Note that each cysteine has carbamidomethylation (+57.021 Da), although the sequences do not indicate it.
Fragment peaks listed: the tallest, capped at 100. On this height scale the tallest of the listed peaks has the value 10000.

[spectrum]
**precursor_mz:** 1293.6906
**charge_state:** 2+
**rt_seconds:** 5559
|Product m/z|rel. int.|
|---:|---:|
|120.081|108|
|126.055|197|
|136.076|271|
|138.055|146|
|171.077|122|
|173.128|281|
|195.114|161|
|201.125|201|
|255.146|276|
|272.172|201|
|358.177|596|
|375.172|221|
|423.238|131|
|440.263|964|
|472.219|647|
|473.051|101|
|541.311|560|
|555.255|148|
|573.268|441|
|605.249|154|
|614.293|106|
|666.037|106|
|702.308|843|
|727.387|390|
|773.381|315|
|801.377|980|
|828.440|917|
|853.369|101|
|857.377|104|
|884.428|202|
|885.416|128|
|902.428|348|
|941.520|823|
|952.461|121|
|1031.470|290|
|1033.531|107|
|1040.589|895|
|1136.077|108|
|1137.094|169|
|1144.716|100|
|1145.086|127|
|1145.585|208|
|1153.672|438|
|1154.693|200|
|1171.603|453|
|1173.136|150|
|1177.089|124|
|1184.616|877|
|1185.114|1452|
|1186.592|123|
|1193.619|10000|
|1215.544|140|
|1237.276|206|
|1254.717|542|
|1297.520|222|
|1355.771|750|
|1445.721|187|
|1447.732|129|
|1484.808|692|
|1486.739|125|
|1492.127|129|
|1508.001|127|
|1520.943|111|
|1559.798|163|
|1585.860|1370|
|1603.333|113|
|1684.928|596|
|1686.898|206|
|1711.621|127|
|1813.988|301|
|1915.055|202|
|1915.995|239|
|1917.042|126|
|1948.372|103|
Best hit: SIPPYNTEVTETTIVITWTPAPR
Confidence: strong, 90%
Other possibilities: none close
Modified residues: none | Chemical formula: C118H184N28O37 | Theoretical neutral mass: 2585.3377 Da | Intensity explained: 78% | Cleavages seen: 16 of 22 | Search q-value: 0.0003 | From protein: Fibronectin (Fn1, P11276) | Taxon: Mus musculus | Order not shown by the fragments: S1-I2, P4-T7, P20-A21, P22-R23
Fragment ions:
imm(Y) 136.076
a2 173.128
internal PP 195.114
b2 201.125
y2-17 255.146
y2 272.172
internal PPY 358.177
y4-17 423.238
y4 440.263
internal PPYN 472.219
y5 541.311
internal PPYNT 573.268
internal PPYNTE 702.308
y6 727.387
b7 773.381
y7 828.440
b8 902.428
y8 941.520
y9 1040.589
y20-18^2+ 1136.077
y20^2+ 1145.086
y20^2+ M+1 1145.585
y10 1153.672
y21-18^2+ 1184.616
y21-17^2+ 1185.114
y21^2+ 1193.619
y11 1254.717
y12 1355.771
y13 1484.808
y14 1585.860
y15 1684.928
y16 1813.988

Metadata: The biological material was derived from Mus musculus. Peptides were produced with trypsin as the protease. The measurements were made on LTQ Orbitrap Velos.